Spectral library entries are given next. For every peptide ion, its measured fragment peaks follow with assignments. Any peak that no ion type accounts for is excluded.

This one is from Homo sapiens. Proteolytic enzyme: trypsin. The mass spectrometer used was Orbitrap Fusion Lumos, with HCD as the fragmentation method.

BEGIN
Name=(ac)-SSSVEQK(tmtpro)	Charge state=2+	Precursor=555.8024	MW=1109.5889
ProductMz	norm. int.	Ion
159.113	13	internal SV-28
187.108	3	internal SV
199.071	8	b2-18
201.123	6	internal VE-28
217.082	1	b2
229.118	7	internal VE
240.098	14	internal EQ-18
258.108	15	internal EQ
276.119	4	a3
286.103	51	b3-18
304.114	9	b3
305.214	9	whole tag
316.150	3	internal SVE
339.166	5	internal VEQ-18
357.177	5	internal VEQ
375.187	3	a4
385.172	40	b4-18
403.182	6	b4
451.320	100	y1
532.224	1	b5
561.368	8	y2-18
562.352	33	y2-17
579.379	62	y2
690.411	30	y3-18
691.398	8	y3-17
708.421	95	y3
790.463	1	y4-17
807.490	12	y4
894.521	1	y5
END
ID confidence: secure

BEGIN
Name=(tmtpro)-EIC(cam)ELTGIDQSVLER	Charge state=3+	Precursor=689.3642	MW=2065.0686
ProductMz	norm. int.	Ion
175.119	22	y1
197.128	4	internal LT-18
215.139	7	internal LT
244.093	4	internal DQ
290.080	9	internal C(cam)E
304.161	9	y2
400.219	4	y3-17
417.245	16	y3
434.257	41	b1
516.314	10	y4
519.346	4	a2
547.341	52	b2
603.346	24	y5
679.377	4	a3
707.372	30	b3
714.379	11	y6-17
731.404	33	y6
808.419	13	a4
829.410	4	y7-17
836.415	100	b4
846.431	63	y7
949.498	16	b5
959.515	16	y8
1016.536	52	y9
1050.545	5	b6
1089.557	6	b7-18
1107.567	10	b7
1117.584	37	y10
1230.667	5	y11
END
ID confidence: secure

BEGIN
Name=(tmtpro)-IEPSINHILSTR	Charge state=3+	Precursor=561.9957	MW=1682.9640
ProductMz	norm. int.	Ion
110.071	54	immonium H
158.092	5	y1-17
175.119	18	y1
223.155	10	internal HI-28
224.114	5	internal NH-28
251.150	7	internal HI
252.109	12	internal NH
259.140	6	y2-17
276.167	4	y2
305.215	4	whole tag
346.172	5	y3-17
363.199	22	y3
363.717	20	y6^2
365.193	8	internal INH
390.304	7	a1
412.222	8	y7-17^2
418.299	37	b1
420.738	9	y7^2
458.273	4	y4-18
459.256	4	y4-17
476.283	100	y4
478.278	3	internal INHI
519.347	6	a2
539.797	6	b7-17^2
547.342	99	b2
548.310	16	b7^2
556.321	19	p-17^3
569.323	11	y10^2
589.367	82	y5
604.853	4	b8^2
624.839	6	y11-18^2
644.394	4	b3
703.432	11	a4
713.416	32	b4-18
726.426	49	y6
731.427	66	b4
816.516	9	a5
823.442	9	y7-17
826.500	5	b5-18
840.469	57	y7
844.510	22	b5
930.558	6	a6
953.553	10	y8
958.553	60	b6
1023.559	4	y9-17
1040.584	9	y9
1120.611	12	y10-17
1137.636	41	y10
1248.670	4	y11-18
1249.658	7	y11-17
1266.679	16	y11
END
ID confidence: secure